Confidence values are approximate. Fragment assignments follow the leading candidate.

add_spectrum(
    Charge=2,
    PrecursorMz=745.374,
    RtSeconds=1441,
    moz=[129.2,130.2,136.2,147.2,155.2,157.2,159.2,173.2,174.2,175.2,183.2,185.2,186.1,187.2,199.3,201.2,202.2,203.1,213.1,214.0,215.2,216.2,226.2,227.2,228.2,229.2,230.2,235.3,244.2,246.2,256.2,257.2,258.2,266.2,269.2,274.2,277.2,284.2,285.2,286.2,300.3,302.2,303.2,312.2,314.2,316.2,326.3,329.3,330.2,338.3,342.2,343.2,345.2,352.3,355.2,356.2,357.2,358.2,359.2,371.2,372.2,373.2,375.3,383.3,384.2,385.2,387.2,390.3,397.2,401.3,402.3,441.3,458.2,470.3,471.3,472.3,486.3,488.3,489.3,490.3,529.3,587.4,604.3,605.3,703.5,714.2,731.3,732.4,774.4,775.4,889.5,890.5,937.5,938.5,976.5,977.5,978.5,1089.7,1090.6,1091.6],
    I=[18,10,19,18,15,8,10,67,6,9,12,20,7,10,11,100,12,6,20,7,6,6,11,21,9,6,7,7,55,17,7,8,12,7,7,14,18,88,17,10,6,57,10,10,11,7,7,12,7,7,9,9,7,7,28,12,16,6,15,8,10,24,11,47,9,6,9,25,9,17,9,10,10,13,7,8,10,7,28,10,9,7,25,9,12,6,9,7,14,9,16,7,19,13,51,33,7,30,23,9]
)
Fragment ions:
* 129.2 = y1-H2O+
* 147.2 = y1+
* 173.2 = a2+
* 183.2 = b2-H2O+
* 201.2 = b2+
* 246.2 = y2+
* 274.2 = a3+
* 284.2 = b3-H2O+
* 302.2 = b3+
* 373.2 = a4+
* 375.3 = y3+
* 383.3 = b4-H2O+
* 384.2 = b4-H2O+ M+1
* 401.3 = b4+
* 472.3 = y4-NH3+
* 486.3 = a5+
* 489.3 = y4+
* 490.3 = y4+ M+1
* 587.4 = y5-NH3+
* 604.3 = y5+
* 605.3 = y5+ M+1
* 703.5 = y6+
* 774.4 = y7+
* 889.5 = y8+
* 890.5 = y8+ M+1
* 976.5 = y9+
* 977.5 = y9+ M+1
* 1089.7 = y10+
* 1090.6 = y10+ M+1
Possible peptides:
- AETVISDAVDNEVK 0.99
Modifications: none; Molecular formula: C62H104N16O26; Intensity explained: 50%; Bond coverage: 12 of 13; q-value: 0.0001; Organism: Apis mellifera; Precursor neutral mass: 1488.733 Da; Residues the ladder does not order: A1-E2

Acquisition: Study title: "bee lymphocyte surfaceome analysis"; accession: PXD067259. Organism(s): Apis mellifera. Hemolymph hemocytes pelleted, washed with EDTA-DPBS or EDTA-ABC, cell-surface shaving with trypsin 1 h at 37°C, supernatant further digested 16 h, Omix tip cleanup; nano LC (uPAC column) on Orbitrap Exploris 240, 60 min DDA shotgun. Sample conditions: material: hemocytes; extract: cell-surface tryptic shaving peptides. The peptides result from digestion with trypsin. The spectra come from Orbitrap Exploris 240, and fragmentation was by HCD. MS2 resolution: low (0.5 m/z tolerance).